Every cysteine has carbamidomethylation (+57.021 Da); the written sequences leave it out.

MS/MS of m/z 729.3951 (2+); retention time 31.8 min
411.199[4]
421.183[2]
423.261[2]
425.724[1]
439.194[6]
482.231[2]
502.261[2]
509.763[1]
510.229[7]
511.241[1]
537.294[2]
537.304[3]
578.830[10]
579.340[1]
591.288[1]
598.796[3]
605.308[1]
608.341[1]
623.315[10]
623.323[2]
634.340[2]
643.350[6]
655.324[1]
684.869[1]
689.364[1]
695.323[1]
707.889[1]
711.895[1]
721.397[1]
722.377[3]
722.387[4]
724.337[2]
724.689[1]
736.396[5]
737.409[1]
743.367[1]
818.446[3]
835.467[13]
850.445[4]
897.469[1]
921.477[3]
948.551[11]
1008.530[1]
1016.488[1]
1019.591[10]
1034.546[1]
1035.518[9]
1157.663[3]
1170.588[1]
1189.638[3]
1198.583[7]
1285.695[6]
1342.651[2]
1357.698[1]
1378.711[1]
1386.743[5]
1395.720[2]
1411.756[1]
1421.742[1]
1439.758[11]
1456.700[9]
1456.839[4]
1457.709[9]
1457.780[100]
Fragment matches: 423.26 [y3 +YLK] | 537.30 [y4 +N] | 608.34 [y5 +A] | 722.39 [y6 +N] | 835.47 [y7 +L] | 948.55 [y8 +I] | 1019.59 [y9 +A] | 578.83 [y10^2+ +H] | 1285.70 [y11 +E] | 643.35 [y11^2+] | 1386.74 [y12 +T] | 439.19 [b4] | 510.23 [b5 +A] | 623.32 [b6 +I] | 736.40 [b7 +L] | 850.45 [b8 +N] | 425.72 [b8^2+] | 921.48 [b9 +A] | 1035.52 [b10 +N] | 1198.58 [b11 +Y] | 818.45 [y7-NH3] | 634.34 [y11-H2O^2+] | 684.87 [y12-H2O^2+] | 421.18 [b4-H2O] | 605.31 [b6-H2O] | 591.29 [b11-NH3^2+] | 411.20 [a4] | 1170.59 [a11] | 1457.78 [precursor]
Putative IDs:
#1 ATEHAILNANYLK (99%)
Mods: none; Molecular formula: C65H104N18O20; Monoisotopic mass: 1456.7674 Da; Intensity explained: 74%; Organism: Chryseobacterium nematophagum; Measured neutral mass: 1456.776 Da; Order taken from the database: L12-K13

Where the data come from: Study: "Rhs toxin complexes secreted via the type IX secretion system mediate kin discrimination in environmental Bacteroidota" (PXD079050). Taxon: Chryseobacterium nematophagum. The sample: material: culture supernatant (secreted proteins); time: overnight culture; extract: TCA precipitation. The proteins had been digested by trypsin. Spectra were acquired on timsTOF HT.